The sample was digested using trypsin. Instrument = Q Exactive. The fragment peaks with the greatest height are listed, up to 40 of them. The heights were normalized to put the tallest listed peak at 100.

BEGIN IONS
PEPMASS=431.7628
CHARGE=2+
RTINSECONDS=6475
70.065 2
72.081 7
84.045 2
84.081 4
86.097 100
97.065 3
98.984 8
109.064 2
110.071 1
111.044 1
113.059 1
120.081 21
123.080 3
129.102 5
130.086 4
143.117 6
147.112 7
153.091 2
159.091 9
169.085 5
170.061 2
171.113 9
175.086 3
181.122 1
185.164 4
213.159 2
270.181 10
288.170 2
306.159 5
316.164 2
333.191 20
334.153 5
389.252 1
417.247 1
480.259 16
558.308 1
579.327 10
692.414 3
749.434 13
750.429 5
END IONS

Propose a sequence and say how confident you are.
LGLVFWK
Confidence: 0.99

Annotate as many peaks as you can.
72.081 V immonium | 84.081 K-NH3 immonium | 86.097 L/I immonium | 120.081 F immonium | 129.102 y1-H2O | 130.086 y1-NH3 | 143.117 a2 | 147.112 y1 | 159.091 W immonium | 171.113 b2 | 185.164 internal LV-CO | 213.159 internal LV | 270.181 internal GLV | 306.159 internal FW-CO | 316.164 y2-NH3 | 333.191 y2 | 334.153 internal FW | 417.247 internal GLVF | 480.259 y3 | 579.327 y4 | 692.414 y5 | 749.434 y6

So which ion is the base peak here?
The signal at m/z 86.097 is annotated L/I immonium: the immonium ion of leucine or isoleucine.

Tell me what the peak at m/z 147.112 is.
The annotation at m/z 147.112 is y1, which stands for the last residue (K), charge 1+.

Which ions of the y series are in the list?
y1, y2, y3, y4, y5 and y6.

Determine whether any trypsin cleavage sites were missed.
Zero missed sites.